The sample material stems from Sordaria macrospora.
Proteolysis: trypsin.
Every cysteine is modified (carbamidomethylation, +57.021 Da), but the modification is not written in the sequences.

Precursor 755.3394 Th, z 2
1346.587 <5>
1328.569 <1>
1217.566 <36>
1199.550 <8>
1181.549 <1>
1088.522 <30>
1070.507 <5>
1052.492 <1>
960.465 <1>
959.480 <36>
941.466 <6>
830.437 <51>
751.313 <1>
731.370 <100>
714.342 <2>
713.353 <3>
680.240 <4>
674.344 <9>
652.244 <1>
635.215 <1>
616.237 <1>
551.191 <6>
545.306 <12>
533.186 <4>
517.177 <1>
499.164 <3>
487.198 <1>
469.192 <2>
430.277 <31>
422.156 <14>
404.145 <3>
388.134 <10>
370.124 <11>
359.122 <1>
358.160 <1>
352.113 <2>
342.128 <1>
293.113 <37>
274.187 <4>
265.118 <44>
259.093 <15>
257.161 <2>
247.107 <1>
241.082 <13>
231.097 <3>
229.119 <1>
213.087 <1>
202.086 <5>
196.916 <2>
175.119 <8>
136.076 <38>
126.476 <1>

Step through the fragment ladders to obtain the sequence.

The precursor ion at m/z 755.3394 carries charge 2+, so its neutral mass is 1508.664 Da.

Series: y; read from: C-terminus; start: water plus a proton (19.018):
y1 175.119: +156.101 = R
y2 274.187: +99.068 = V
y(n) 430.277: +156.090 = perhaps R, or G + V (order unknown)
y(n) 545.306: +115.029 = D
y(n) 674.344: +129.038 = E
y(n) 731.370: +57.026 = G
y(n) 830.437: +99.067 = V
y(n) 959.480: +129.043 = E
y(n) 1088.522: +129.042 = E
y(n) 1217.566: +129.044 = E
Final y -> MH+: 292.11 = perhaps E + Y (order unknown)

Take a proton (1.007) as the start and read the b series from the N-terminus:
b2 293.113: +292.106 = perhaps E + Y (order unknown)
b3 422.156: +129.043 = E
b5 680.240: +258.084 = a mass that would fit E + E

What the steps support is [292.106]EEEVGED[156.090]VR; they leave the rest open.

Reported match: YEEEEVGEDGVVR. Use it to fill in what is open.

YE weighs 292.106, for the gap of 292.106.
GV weighs 156.090, for the gap of 156.090.
Peptide mass: 1508.663 Da (calculated).

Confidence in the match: high, 99%
Fragment matches:
y7 731.370
y8 830.437
a2 265.118
imm. Y 136.076
b2 293.113
y11 1217.566
y9 959.480
y4 430.277
y10 1088.522
int EE 259.093
b3 422.156
int EE-H2O 241.082
y5 545.306
int EEE-H2O 370.124
int EEE 388.134
y6 674.344
y11-H2O 1199.550
y1 175.119
y9-H2O 941.466
y10-H2O 1070.507
b5 680.240
b4-H2O 533.186
y2 274.187
b3-H2O 404.145
y7-H2O 713.353
int EE-CO 231.097
y7-NH3 714.342
y2-NH3 257.161
int EV 229.119
a5 652.244
int EEV 358.160
int EEEE 517.177
int GEDG 359.122